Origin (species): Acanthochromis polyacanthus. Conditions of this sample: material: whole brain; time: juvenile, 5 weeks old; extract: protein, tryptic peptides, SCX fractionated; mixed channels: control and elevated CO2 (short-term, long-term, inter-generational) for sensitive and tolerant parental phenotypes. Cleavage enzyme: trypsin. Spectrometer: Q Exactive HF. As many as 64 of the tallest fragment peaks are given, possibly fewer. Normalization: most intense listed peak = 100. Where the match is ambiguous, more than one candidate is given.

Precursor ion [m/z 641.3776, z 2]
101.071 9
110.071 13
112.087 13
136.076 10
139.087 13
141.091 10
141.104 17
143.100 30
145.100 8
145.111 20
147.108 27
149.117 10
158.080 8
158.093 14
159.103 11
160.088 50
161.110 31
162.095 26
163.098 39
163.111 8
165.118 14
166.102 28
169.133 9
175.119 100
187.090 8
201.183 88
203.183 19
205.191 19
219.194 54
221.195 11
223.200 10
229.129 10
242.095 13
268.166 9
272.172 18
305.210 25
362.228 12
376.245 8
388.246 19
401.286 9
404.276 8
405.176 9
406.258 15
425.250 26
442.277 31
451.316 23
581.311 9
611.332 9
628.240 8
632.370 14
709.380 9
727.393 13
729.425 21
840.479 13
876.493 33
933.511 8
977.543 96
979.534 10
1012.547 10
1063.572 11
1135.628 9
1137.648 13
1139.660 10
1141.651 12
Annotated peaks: 175.12 [y(1) +R] | 442.28 [y(4) +PVA] | 729.43 [y(7) +SSI] | 876.49 [y(8) +F] | 406.26 [b(1) +[iTRAQ8plex]-T] | 727.39 [b(4) +FSS] | 840.48 [b(5) +I] | 158.09 [y(1)-17] | 229.13 [y(2)-17] | 425.25 [y(4)-17] | 709.38 [b(4)-18] | 632.37 [precursor-18^2] | 268.17 [internal PVA] | 112.09 [imm(R-17)] | 305.21 [cleaved tag]
Top hit: [iTRAQ8plex]-TFSSIPVAR
Confidence: 99%
Competing matches: n/a
Formula: C51[13C]7H96N15[15N]O16 | Theoretical neutral mass: 1280.7395 Da | Error: +0.9 ppm | Cleavages seen: 5 of 8 | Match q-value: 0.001 | Protein match: Cytoplasmic dynein 1 heavy chain 1 (A0A3Q1GM75) | Location: 4128-4136 | Organism: Acanthochromis polyacanthus | Precursor neutral mass: 1280.741 Da